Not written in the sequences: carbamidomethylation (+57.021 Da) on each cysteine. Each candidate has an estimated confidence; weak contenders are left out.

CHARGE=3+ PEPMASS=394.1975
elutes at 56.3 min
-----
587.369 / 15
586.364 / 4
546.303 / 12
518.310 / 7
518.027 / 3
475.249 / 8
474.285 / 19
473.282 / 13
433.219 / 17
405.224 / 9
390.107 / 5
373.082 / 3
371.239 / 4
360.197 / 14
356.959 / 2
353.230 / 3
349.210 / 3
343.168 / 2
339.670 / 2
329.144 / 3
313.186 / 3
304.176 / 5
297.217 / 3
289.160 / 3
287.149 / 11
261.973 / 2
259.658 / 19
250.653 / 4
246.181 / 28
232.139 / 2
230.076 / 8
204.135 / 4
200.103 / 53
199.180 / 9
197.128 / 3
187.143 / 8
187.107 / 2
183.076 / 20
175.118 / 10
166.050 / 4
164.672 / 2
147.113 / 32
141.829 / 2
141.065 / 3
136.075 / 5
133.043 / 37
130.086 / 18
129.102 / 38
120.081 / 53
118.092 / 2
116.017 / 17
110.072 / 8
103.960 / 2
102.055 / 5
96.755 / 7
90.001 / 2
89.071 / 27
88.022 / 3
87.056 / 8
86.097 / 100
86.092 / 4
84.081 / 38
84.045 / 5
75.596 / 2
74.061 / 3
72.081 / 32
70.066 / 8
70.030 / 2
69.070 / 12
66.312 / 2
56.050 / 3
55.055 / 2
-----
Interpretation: FREICNDVK
ID confidence: 0.98
Modifications: only the fixed ones
Chemical formula: C50H81N15O16S
Matched intensity: 57%
Bonds covered: 6 of 8
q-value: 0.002
Stretches of unproven order: F1-R2, N6-D7
Peak identities: {"V immonium": 72.081, "y_1²⁺": 74.061, "E-H2O immonium": 84.045, "K-NH3 immonium": 84.081, "L/I immonium": 86.097, "N immonium": 87.056, "E immonium": 102.055, "F immonium": 120.081, "y_1-H2O": 129.102, "y_1-NH3": 130.086, "C(cam) immonium": 133.043, "y_1": 147.113, "y_2": 246.181, "b_2-NH3": 287.149, "b_2": 304.176, "internal-NDV": 329.144, "internal-CND": 390.107, "a_3": 405.224, "b_3": 433.219, "y_4": 475.249, "a_4": 518.310, "b_4": 546.303}
Looks chimeric with: AQILAGGR (2+, m/z 393.24): y_1 175.118, b_2 200.103, y_2 232.139, y_3 289.160, b_3 313.186, y_4 360.197, y_5 473.282, y_6 586.364

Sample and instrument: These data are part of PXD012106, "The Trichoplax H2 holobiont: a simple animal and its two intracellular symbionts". Biological source: Trichoplax sp. H2. The sample: material: whole animals. The peptides result from digestion with trypsin. The measurements used Q Exactive as the mass spectrometer and HCD for fragmentation.